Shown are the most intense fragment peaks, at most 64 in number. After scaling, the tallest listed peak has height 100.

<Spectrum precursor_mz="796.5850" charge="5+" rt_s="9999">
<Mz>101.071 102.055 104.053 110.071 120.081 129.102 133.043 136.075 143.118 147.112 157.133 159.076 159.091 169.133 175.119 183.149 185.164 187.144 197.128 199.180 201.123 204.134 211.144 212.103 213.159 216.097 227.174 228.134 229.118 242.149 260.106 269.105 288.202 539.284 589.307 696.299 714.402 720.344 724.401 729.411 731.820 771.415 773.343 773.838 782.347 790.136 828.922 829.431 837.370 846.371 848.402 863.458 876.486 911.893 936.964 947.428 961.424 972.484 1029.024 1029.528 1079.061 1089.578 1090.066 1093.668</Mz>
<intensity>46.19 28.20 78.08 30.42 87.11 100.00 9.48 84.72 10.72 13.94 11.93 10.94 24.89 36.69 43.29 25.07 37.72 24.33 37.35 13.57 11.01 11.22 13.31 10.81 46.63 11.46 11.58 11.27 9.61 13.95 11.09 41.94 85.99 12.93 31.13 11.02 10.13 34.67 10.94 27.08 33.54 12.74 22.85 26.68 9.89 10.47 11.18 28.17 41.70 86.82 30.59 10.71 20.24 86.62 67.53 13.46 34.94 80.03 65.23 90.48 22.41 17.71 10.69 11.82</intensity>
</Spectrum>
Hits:
  MHC[+57.0215]SGLAWHPDVATQMVLASEDDRLPVIQMWDLR at M+1 (90%)
Modifications: carbamidomethylation on C3
Explained intensity: 71%
Bonds covered: 16 of 33
Source protein: Protein transport protein Sec31A (SEC31A, O94979)
Protein positions: 214-247
Species: Homo sapiens
Ions assigned:
- 1029.528: y17(2+) iso1
- 846.371: b15(2+)
- 911.893: b16(2+)
- 288.202: y2
- 972.484: y16(2+)
- 104.053: M immonium
- 936.964: y15(2+)
- 1029.024: y17(2+)
- 213.159: int. VL
- 101.071: Q immonium
- 175.119: y1
- 269.105: b2
- 837.370: b15-18(2+)
- 185.164: int. VL-28
- 197.128: int. PV
- 169.133: int. PV-28
- 961.424: b17(2+)
- 720.344: y5
- 731.820: b13(2+)
- 589.307: y4
- 848.402: y6
- 110.071: H immonium
- 102.055: E immonium
- 829.431: y13(2+) iso1
- 773.838: b14-18(2+) iso1
- 183.149: int. LP-28
- 159.091: W immonium
- 773.343: b14-18(2+)
- 242.149: int. IQ
- 211.144: int. LP
- 771.415: y12(2+)
- 828.922: y13(2+)
- 260.106: int. QM
- 696.299: b12(2+)
- 201.123: int. DL-28
- 159.076: int. AS
- 782.347: b14(2+)
- 229.118: int. DL
- 133.043: C(cam) immonium

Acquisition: Species: Homo sapiens. The digest was prepared with trypsin. The data were collected using HCD fragmentation.